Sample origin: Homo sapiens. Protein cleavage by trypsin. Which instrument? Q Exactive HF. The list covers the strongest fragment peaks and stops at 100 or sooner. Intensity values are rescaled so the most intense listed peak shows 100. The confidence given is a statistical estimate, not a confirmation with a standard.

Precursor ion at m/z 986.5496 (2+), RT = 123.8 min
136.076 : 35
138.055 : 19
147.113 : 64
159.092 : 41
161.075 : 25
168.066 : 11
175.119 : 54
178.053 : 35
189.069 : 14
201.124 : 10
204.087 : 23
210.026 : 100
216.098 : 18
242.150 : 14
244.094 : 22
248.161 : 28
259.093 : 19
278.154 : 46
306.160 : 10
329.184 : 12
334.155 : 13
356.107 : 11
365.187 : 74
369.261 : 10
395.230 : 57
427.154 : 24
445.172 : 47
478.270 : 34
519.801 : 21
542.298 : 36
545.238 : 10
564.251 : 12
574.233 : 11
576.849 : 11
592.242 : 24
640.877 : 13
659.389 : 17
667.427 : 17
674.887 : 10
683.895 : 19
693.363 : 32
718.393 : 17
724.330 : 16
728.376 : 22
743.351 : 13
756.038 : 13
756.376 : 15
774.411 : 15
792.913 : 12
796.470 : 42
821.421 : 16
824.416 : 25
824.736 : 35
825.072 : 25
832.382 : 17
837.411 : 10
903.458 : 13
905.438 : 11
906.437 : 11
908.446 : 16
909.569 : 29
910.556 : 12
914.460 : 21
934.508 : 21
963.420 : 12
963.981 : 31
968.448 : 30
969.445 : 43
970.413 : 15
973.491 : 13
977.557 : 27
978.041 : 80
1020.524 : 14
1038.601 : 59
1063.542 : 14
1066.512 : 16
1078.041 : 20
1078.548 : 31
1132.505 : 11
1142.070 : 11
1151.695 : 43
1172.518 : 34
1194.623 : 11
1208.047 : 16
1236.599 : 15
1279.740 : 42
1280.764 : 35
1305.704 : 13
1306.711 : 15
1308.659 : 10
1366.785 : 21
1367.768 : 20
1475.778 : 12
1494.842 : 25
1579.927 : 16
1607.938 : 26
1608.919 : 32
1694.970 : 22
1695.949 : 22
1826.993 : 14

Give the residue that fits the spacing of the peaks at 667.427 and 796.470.
The distance between the peaks is 129.043, which fits the residue mass of glutamate (E), 129.043.

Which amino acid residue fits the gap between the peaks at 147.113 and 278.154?
Peak-to-peak difference 131.041; matches methionine (M), residue mass 131.040.

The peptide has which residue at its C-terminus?
Lysine, symbol K.

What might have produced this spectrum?
RVLQGLEIELQSQLSMK
Chance of being right: 99%

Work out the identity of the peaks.
ion	m/z
y1	147.113
y2	278.154
internal LQS	329.184
y3	365.187
b3	369.261
y4	478.270
b9^2	519.801
b6	667.427
b12-H2O^2	674.887
b12^2	683.895
y6	693.363
b7	796.470
y7	821.421
b8	909.569
y8	934.508
precursor-H2O^2	977.557
precursor-NH3^2	978.041
b9	1038.601
y9	1063.542
b10	1151.695
b11	1279.740
b12	1366.785
y13	1475.778
b13	1494.842
a14	1579.927
b14	1607.938
b15	1694.970

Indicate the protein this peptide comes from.
Keratin, type I cytoskeletal 16 (KRT16, P08779), residues 338 to 354.

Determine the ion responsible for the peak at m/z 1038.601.
What appears at m/z 1038.601 is b9, namely the first 9 residues (RVLQGLEIE), charge 1+.

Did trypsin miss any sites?
Yes, 1: after R1.